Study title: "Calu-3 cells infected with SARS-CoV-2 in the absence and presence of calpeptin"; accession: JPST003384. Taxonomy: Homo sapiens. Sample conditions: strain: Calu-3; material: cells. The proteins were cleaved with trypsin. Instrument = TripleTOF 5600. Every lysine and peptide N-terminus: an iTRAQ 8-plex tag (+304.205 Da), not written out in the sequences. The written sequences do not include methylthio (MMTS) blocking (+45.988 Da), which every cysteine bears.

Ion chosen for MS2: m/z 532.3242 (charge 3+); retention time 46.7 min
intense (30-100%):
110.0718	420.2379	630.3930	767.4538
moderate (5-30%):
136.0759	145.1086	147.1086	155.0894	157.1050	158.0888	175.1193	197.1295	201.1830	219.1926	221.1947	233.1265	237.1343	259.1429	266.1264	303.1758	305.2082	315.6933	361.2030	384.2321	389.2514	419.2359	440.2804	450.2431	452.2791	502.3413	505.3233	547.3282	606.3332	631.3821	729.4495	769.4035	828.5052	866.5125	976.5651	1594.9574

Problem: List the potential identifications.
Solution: DIPVVHQLLTR
Assignment confidence: 0.99

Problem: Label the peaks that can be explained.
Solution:
Imm-H: 110.07
y_1: 175.12
int. PV: 197.13
int. VH: 237.13
y_2-NH3: 259.14
int. HQ: 266.13
y_6^2+: 384.23
y_3: 389.25
b_1: 420.24
y_4: 502.34
a_2: 505.32
b_7^2+: 547.33
y_5: 630.39
b_4: 729.45
y_6: 767.45
b_5: 828.51
y_7: 866.51
parent: 1594.96

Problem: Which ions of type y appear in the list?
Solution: y1, y3, y4, y5, y6 and y7.

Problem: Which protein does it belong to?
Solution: Glycylpeptide N-tetradecanoyltransferase 1 (NMT1, P30419), residues 345 to 355.